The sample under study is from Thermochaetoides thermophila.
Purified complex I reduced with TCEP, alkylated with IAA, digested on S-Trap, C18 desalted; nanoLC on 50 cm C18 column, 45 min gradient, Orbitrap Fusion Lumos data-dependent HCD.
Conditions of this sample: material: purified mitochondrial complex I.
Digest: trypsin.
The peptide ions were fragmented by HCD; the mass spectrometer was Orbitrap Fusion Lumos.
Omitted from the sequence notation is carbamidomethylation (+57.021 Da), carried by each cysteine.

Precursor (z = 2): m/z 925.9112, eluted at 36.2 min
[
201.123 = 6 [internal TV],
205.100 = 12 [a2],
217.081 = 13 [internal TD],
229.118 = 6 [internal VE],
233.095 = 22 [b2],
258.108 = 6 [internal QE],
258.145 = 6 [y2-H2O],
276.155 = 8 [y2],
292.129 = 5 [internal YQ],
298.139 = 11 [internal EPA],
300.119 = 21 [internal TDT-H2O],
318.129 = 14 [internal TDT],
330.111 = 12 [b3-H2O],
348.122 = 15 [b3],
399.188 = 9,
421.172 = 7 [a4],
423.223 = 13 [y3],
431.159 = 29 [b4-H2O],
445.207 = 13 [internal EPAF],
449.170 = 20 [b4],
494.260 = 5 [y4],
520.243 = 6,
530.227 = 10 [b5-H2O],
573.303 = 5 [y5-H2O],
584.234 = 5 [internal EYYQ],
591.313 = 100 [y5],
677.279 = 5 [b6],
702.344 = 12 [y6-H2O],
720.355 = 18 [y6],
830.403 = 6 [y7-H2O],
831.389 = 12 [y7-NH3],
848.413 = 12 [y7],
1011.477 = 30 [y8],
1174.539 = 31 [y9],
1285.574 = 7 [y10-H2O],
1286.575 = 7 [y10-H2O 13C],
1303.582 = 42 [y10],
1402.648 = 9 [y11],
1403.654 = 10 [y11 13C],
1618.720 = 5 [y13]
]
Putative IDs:
1. MTDTVEYYQEPAFEK (0.99)
PTMs: none | Formula: C83H119N17O29S | Calculated mass: 1849.8080 Da | Precursor error: -0.1 ppm | Matched intensity: 97% | Bond coverage: 12 of 14 | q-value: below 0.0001 | Organism: Chaetomium thermophilum | Precursor neutral mass: 1849.808 Da | Residues whose order the peaks leave open: M1-T2, E14-K15